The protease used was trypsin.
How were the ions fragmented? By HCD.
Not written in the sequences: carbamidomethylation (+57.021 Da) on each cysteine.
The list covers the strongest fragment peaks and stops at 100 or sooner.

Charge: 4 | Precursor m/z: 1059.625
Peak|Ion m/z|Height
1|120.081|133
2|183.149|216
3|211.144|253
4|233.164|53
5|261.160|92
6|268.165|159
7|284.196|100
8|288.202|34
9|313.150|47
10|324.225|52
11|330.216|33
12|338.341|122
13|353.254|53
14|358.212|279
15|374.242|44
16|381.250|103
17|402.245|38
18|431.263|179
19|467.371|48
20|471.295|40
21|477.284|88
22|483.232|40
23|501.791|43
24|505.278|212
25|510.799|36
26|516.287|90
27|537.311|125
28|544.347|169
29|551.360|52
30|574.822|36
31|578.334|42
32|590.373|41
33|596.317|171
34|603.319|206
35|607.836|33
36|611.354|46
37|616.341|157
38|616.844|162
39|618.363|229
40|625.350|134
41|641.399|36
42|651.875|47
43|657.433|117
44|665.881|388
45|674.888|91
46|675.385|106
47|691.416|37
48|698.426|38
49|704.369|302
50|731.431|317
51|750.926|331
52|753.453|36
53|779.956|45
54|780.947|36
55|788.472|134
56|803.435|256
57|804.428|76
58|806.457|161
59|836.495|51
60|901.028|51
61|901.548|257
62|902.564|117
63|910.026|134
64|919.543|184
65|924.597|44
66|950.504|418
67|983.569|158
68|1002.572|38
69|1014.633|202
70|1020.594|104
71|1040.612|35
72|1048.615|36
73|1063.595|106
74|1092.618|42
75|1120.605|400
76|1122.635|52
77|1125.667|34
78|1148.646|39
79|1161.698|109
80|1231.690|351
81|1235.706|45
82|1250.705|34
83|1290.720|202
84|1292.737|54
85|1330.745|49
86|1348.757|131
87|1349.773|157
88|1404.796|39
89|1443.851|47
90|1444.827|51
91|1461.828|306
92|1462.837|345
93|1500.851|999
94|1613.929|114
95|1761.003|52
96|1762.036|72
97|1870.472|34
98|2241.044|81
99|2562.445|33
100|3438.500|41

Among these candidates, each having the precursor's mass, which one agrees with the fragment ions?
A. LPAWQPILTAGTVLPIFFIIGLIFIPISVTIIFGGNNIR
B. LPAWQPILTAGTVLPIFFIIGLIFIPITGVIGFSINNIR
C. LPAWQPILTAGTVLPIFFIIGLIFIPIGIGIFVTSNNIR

Selected: C, LPAWQPILTAGTVLPIFFIIGLIFIPIGIGIFVTSNNIR. b and y ions that find a matching peak: 16 for A, 16 for B and 22 for C.

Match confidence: 98%
Fragment assignments:
Imm-F: 120.081
a(2): 183.149
b(2): 211.144
IF-CO internal: 233.164
IF internal: 261.160
PIG internal: 268.165
IIG internal: 284.196
y(2): 288.202
PIL internal: 324.225
PIF internal: 358.212
FII internal: 374.242
IPIG internal: 381.250
y(3): 402.245
FIIG internal: 431.263
LPIF internal: 471.295
PAWQ internal: 483.232
PIFF internal: 505.278
y(4): 516.287
b(5): 596.317
y(5): 603.319
PIFFI internal: 618.363
y(6): 704.369
y(14) 2+: 750.926
y(7): 803.435
b(7): 806.457
b(8): 919.543
y(8): 950.504
b(9)-H2O: 1002.572
b(9): 1020.594
y(9): 1063.595
y(10): 1120.605
b(11): 1148.646
b(12)-H2O: 1231.690
y(12): 1290.720
b(13)-H2O: 1330.745
b(13): 1348.757
b(14)-H2O: 1443.851
b(14)-NH3: 1444.827
b(14): 1461.828
b(14) iso1: 1462.837
y(14): 1500.851
y(15): 1613.929
y(16): 1761.003